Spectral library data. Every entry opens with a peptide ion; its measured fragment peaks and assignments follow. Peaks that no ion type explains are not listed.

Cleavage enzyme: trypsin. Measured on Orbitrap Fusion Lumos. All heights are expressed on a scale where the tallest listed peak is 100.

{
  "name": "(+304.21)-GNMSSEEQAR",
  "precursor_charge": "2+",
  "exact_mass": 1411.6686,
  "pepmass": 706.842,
  "peaks": [[175.119, 65, "y1"], [362.236, 41, "b1"], [374.215, 81, "y3"], [476.279, 66, "b2"], [503.257, 85, "y4"], [607.318, 50, "b3"], [694.350, 74, "b4"], [697.835, 39, "prec-H2O^2"], [806.366, 39, "y7"], [910.426, 100, "b6"], [937.412, 35, "y8"], [1034.419, 28, "y9-NH3"], [1039.465, 36, "b7"], [1051.447, 47, "y9"], [1167.536, 29, "b8"]]
}
Confidence: 99%

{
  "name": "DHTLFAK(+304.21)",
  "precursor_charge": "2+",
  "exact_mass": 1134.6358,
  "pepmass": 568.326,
  "peaks": [[110.071, 6, "imm. H"], [120.081, 5, "imm. F"], [225.098, 15, "a2"], [235.082, 6, "b2-H2O"], [239.114, 5, "internal-HT"], [253.093, 100, "b2"], [305.214, 9, "intact tag"], [336.130, 45, "b3-H2O"], [354.140, 47, "b3"], [449.214, 12, "b4-H2O"], [451.320, 39, "y1"], [467.225, 8, "b4"], [501.805, 3, "y6-H2O^2"], [522.357, 54, "y2"], [559.320, 4, "prec-H2O^2"], [614.294, 3, "b5"], [669.425, 57, "y3"], [782.510, 34, "y4"], [865.546, 6, "y5-H2O"], [883.555, 23, "y5"]]
}
Confidence: 99%